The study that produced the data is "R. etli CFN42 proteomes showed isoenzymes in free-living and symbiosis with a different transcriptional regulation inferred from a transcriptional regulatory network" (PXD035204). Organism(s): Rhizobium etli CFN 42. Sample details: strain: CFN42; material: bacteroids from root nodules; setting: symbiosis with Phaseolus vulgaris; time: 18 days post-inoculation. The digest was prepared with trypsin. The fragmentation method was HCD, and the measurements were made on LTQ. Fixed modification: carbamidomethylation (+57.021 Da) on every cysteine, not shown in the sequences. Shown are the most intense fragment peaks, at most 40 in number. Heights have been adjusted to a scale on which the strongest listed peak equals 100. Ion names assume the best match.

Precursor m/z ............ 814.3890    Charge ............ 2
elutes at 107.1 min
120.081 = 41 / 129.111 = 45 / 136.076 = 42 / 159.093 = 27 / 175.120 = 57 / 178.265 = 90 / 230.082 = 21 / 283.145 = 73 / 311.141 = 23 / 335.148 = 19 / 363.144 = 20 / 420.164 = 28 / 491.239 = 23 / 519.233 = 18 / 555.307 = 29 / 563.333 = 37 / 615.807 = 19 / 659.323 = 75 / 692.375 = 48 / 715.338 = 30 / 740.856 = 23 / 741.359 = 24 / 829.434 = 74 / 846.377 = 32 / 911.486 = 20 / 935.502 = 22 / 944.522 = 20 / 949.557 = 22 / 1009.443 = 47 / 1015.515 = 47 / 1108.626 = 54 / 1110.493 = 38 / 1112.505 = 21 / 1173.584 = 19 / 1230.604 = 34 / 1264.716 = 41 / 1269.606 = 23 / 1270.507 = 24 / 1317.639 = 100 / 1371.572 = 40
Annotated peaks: 175.120: y1 +R, 563.333: y5, 692.375: y6 +E, 829.434: y7 +H, 1015.515: y8 +W, 1173.584: y10 +GT, 1230.604: y11 +G, 615.807: y11 2+, 1317.639: y12 +S, 659.323: y12 2+, 740.856: y13 2+ +Y, 311.141: b2 +FY, 283.145: a2, 120.081: imm. F, 136.076: imm. Y, 159.093: imm. W, 741.359: y13 2+ isotope
Rank 1: FYSGGTWHEAGIFR
P(correct): 99%
PTMs: none; Precursor error: +3.4 ppm; Share of listed intensity explained: 51%; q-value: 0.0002; Source protein: Probable N-methylhydantoinase (ATP-hydrolyzing)/5-oxoprolinase protein (RHE_PE00300, Q2K0U1); Taxon: Rhizobium etli; Residues whose order the peaks leave open: G5-T6, A10-F13
Likely also present: EQTCTYMCPWPR, 2+, precursor 814.84. Ions: 555.307: y4, 715.338: y5, 846.377: y6, 1009.443: y7, 1110.493: y8, 1371.572: y10